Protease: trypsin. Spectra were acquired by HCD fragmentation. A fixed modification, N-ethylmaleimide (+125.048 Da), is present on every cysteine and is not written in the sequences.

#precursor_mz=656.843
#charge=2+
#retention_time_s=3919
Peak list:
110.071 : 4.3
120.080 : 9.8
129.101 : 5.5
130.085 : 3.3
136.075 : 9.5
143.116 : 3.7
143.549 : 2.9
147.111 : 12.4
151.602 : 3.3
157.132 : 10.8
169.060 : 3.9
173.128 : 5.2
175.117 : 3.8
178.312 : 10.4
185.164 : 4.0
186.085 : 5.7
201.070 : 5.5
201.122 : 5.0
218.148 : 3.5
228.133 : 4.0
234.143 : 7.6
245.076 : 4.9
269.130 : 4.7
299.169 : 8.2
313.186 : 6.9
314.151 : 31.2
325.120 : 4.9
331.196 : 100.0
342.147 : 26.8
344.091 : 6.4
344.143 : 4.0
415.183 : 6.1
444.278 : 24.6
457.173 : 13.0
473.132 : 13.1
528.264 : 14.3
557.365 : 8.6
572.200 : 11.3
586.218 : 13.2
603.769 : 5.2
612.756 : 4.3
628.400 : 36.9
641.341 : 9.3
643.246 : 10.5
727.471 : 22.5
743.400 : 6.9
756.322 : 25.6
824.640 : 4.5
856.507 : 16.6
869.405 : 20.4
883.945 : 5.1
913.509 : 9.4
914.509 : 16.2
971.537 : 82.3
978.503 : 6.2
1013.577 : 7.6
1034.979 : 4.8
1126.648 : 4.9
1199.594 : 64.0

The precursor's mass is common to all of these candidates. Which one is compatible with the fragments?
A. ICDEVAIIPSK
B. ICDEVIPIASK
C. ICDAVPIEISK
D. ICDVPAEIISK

ICDEVAIIPSK, labeled A.

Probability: 99%
Identified fragments: 147.11 is y1 | 234.14 is y2 | 331.20 is y3 | 444.28 is y4 | 557.37 is y5 | 628.40 is y6 | 727.47 is y7 | 856.51 is y8 | 971.54 is y9 | 1199.59 is y10 | 342.15 is b2 | 457.17 is b3 | 586.22 is b4 | 756.32 is b6 | 869.41 is b7 | 129.10 is y1-H2O | 130.09 is y1-NH3 | 313.19 is y3-H2O | 314.15 is a2 | 245.08 is int(DE) | 344.09 is int(CD) | 344.14 is int(DEV) | 415.18 is int(DEVA) | 473.13 is int(CDE) | 572.20 is int(CDEV)